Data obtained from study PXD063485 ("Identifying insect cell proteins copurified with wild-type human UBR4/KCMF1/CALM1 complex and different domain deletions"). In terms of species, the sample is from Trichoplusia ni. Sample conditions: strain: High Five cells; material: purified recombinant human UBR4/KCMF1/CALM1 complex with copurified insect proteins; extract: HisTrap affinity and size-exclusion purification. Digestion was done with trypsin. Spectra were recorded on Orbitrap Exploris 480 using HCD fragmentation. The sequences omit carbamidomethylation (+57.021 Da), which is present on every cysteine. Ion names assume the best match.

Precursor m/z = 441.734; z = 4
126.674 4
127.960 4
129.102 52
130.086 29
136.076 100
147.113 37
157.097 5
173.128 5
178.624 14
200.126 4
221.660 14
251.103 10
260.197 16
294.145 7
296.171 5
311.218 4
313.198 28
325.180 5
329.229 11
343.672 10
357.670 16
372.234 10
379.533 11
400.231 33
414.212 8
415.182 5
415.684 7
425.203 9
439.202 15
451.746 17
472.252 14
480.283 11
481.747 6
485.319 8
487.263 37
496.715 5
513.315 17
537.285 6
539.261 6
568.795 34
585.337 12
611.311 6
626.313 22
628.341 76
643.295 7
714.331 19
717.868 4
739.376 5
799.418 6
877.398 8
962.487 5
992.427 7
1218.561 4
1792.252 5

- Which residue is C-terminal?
  K (lysine).

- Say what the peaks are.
  129.102: a1; 130.086: y1-NH3; 136.076: Y immonium; 147.113: y1; 157.097: b1; 260.197: y2; 296.171: b2-NH3; 313.198: b2; 325.180: y8 3+; 372.234: a3; 379.533: y9 3+; 400.231: b3; 451.746: y7 2+; 472.252: internal RSLD; 480.283: y4; 485.319: a4; 487.263: y8 2+; 513.315: b4; 568.795: y9 2+; 611.311: b5-NH3; 626.313: y10 2+; 628.341: b5

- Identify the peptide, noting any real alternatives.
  {"[Carbamyl]-LRSLDYAERHGYIK": "good"}